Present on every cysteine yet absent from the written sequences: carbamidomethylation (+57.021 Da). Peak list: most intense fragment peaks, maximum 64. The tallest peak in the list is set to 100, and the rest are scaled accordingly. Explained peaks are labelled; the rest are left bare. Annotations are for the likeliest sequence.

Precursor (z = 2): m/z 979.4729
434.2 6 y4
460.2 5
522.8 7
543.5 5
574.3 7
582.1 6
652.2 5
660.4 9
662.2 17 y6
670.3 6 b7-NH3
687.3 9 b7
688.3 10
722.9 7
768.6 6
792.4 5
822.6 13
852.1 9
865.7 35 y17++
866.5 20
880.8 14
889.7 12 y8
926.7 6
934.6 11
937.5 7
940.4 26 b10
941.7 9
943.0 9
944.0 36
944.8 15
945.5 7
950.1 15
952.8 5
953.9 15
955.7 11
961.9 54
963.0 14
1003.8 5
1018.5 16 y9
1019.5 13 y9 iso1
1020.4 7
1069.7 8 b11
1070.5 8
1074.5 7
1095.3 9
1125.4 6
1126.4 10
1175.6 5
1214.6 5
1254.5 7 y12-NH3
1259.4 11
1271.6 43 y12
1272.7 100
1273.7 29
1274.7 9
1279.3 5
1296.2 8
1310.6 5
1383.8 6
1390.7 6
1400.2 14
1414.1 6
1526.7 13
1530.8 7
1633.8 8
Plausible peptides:
* DISGGEQPGVEVQEVSAEK	fairly high, 90%
Explained intensity: 24%
Bond coverage: 6 of 18
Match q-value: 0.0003
Organism: Ceratopteris richardii
Measured neutral mass: 1956.931 Da
Residues the ladder does not order: D1-I2, S3-Q7, P8-V10, V12-Q13, E14-V15, S16-K19

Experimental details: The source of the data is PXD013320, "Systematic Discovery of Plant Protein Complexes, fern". Sample origin: Ceratopteris richardii. Sample details: run type: fraction series; material: frond extract; extract: native extract, size exclusion chromatography. The proteins were cleaved with trypsin. Instrument for these spectra: Orbitrap Fusion. MS2 resolution: low (0.5 m/z tolerance).